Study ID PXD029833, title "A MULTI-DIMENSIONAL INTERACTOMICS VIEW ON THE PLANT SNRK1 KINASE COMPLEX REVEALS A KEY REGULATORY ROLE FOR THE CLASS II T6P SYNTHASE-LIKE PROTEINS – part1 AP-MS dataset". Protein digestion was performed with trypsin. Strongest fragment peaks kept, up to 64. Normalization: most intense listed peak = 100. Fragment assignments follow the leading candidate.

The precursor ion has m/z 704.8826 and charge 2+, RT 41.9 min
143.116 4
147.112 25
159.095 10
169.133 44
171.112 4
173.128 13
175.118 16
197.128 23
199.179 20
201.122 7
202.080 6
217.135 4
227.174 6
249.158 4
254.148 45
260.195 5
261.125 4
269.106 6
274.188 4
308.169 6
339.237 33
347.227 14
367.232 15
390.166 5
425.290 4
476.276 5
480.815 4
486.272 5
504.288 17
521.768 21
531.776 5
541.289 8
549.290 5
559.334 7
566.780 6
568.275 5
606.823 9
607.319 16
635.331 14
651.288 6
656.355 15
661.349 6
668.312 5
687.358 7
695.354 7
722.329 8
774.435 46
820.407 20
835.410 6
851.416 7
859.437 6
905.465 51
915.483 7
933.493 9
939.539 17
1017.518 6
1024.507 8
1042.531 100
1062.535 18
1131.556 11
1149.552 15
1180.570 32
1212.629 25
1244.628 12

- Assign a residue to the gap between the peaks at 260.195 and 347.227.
  The two peaks differ by 87.032; this matches serine (S), residue mass 87.032.

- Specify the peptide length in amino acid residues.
  The peptide is 13 residues long.

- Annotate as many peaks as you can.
  y9 at 1042.53 | y8 at 905.47 | y7 at 774.44 | b3 at 254.15 | a2 at 169.13 | a4 at 339.24 | y11 at 1212.63 | y1 at 147.11 | b2 at 197.13 | y9^2+ at 521.77 | b8 at 820.41 | b10 at 1062.54 | b5 at 504.29 | y12^2+ at 656.36 | b4 at 367.23 | b6 at 635.33 | y3 at 347.23 | int SI-CO at 173.13 | b12-H2O at 1244.63 | b11-H2O at 1131.56 | y11^2+ at 606.82 | b9 at 933.49 | int SI at 201.12 | b9-H2O at 915.48 | int HM at 269.11 | int GIH at 308.17 | b11-NH3^2+ at 566.78 | b10^2+ at 531.78 | y2 at 260.20 | int GI-CO at 143.12 | int GI at 171.11

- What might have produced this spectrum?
  PVGIHMGQIESIK [0.99]

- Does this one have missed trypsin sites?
  Zero.